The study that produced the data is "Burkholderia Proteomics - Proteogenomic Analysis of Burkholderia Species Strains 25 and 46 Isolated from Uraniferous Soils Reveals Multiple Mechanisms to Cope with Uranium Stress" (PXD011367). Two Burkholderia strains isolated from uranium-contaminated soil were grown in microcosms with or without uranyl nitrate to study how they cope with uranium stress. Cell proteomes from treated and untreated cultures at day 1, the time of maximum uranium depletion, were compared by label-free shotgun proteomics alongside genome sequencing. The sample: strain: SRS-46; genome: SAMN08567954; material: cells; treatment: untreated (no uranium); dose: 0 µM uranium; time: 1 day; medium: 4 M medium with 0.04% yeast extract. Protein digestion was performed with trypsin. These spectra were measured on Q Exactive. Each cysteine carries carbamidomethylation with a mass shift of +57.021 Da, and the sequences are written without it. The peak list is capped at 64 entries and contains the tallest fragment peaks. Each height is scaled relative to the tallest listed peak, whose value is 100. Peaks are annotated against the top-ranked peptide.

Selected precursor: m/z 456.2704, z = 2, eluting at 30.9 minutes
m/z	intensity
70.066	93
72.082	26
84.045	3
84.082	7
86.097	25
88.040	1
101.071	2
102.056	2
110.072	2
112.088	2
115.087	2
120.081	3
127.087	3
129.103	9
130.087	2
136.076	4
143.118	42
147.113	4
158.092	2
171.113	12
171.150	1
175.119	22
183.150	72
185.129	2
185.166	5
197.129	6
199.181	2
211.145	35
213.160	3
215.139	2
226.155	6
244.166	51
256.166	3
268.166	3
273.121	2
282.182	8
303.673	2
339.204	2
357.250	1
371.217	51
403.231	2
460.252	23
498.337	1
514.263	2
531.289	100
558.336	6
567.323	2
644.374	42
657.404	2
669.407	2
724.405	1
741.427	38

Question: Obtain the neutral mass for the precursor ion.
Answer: From (m/z − 1.00728) × 2 we get 910.526 Da.

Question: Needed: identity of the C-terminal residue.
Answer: Arginine (R)

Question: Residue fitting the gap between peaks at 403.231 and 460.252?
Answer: The gap is 57.021, which matches glycine (G), residue mass 57.021.

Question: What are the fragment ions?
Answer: 175.119 -> y1; 403.231 -> y3; 460.252 -> y4; 531.289 -> y5; 644.374 -> y6; 741.427 -> y7; 371.217 -> y7 2+; 171.113 -> b2; 268.166 -> b3; 158.092 -> y1-NH3; 273.121 -> y2-NH3; 514.263 -> y5-NH3; 724.405 -> y7-NH3; 143.118 -> a2; 183.150 -> int. PL-CO; 185.129 -> int. LA; 197.129 -> int. VP; 211.145 -> int. PL; 282.182 -> int. PLA; 339.204 -> int. PLAG; 70.066 -> immonium P; 72.082 -> immonium V; 86.097 -> immonium L/I; 88.040 -> immonium D; 112.088 -> immonium R-NH3

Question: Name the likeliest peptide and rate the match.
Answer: {"AVPLAGIDR": "confident, 99%"}

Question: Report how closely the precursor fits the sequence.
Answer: Taking 456.2691 as the calculated m/z, the error equals +2.9 ppm.

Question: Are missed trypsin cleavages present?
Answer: None present.